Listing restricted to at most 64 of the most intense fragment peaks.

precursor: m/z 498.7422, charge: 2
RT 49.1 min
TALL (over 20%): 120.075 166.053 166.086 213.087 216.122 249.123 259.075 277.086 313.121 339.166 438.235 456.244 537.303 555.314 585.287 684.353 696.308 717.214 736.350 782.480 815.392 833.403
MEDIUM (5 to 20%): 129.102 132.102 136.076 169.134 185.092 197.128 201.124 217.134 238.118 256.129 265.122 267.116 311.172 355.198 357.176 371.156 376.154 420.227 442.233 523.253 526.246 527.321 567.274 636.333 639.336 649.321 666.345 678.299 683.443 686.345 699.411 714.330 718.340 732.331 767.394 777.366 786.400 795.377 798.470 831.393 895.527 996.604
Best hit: VPSATVEM[+15.9949]F
Match probability: 98%
Not ruled out: nothing close
PTMs: oxidation on M8 | Monoisotopic mass: 995.4634 Da | Protein: Protein SERAC1 (SERAC1, Q96JX3) | Precursor neutral mass: 995.470 Da | Order taken from the database: V1-P2, S3-A4
Annotated peaks:
- 833.403: y8-CH4SO
- 684.353: b7
- 166.086: y1
- 456.244: b5
- 438.235: b5-H2O
- 736.350: y7-CH4SO
- 555.314: b6
- 585.287: int(PSATVE)
- 537.303: b6-H2O
- 313.121: y2
- 249.123: y2-CH4SO
- 666.345: b7-H2O
- 357.176: int(PSAT)
- 197.128: b2
- 169.134: a2
- 649.321: y6-CH4SO
- 238.118: int(PSA-H2O)
- 527.321: a6
- 376.154: int(VEM[+15.9949])
- 767.394: b8-CH4SO
- 256.129: int(PSA)
- 831.393: b8
- 355.198: b4

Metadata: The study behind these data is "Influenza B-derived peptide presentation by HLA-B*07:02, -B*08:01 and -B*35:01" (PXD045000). Organism(s): Homo sapiens. Sample details: strain: C1R.B*35:01; material: B-lymphoblastoid cells; genotype: transfected with HLA-B*35:01; treatment: uninfected; extract: HLA class I peptides immunopurified with W6/32 antibody; fraction: pool 2. No protease was added before measurement. MS instrument: Q Exactive.